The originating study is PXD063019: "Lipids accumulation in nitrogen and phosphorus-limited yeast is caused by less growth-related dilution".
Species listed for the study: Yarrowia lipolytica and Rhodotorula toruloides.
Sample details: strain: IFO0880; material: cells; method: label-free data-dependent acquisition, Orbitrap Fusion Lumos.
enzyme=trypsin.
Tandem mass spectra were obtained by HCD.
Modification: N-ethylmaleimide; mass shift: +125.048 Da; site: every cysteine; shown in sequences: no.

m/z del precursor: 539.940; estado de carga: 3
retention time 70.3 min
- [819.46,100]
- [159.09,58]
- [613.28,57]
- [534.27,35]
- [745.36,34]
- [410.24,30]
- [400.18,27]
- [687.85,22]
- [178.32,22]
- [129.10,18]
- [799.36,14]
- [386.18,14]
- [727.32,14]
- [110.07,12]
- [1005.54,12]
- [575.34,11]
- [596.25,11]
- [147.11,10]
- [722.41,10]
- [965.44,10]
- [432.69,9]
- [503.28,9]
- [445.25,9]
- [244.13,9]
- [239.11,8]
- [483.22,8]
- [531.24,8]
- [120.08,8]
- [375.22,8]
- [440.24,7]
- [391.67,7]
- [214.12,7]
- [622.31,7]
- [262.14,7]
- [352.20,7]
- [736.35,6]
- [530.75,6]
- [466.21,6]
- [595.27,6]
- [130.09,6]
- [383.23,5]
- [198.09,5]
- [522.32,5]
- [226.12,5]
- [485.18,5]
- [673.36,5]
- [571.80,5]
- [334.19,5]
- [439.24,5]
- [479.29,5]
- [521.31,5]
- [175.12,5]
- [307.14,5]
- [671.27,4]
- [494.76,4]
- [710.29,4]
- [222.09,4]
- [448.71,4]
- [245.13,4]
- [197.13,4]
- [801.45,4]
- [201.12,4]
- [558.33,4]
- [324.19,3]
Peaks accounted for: y1 (147.11); y2 (262.14); y3 (375.22); y5 (575.34); y6 (722.41); y7 (819.46); y7^2 (410.24); y8 (1005.54); y8^2 (503.28); y9^2 (571.80); y11^2 (687.85); y12^2 (745.36); b2 (244.13); b5 (613.28); b5^2 (307.14); b6 (799.36); b6^2 (400.18); b7^2 (448.71); b12^2 (736.35); y1-18 (129.10); y1-17 (130.09); y7-18 (801.45); y8-17^2 (494.76); b2-18 (226.12); b5-18 (595.27); b5-17 (596.25); b6-17^2 (391.67); p-17^3 (534.27); int(TV) (201.12); int(TH) (239.11); int(PF) (245.13); int(PFTV) (445.25); int(DMTH) (485.18); int(PFTVID) (673.36); imm. H (110.07); imm. F (120.08); imm. W (159.09)
Shortlist:
- KDMTHWPFTVIDK: near certain, 99%
Mods: none; Formula: C75H112N18O20S; Calculated mass: 1616.8021 Da; Bond coverage: 10 of 12; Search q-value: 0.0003; Observed mass: 1616.798 Da; Residues whose order the peaks leave open: M3-T4, T9-V10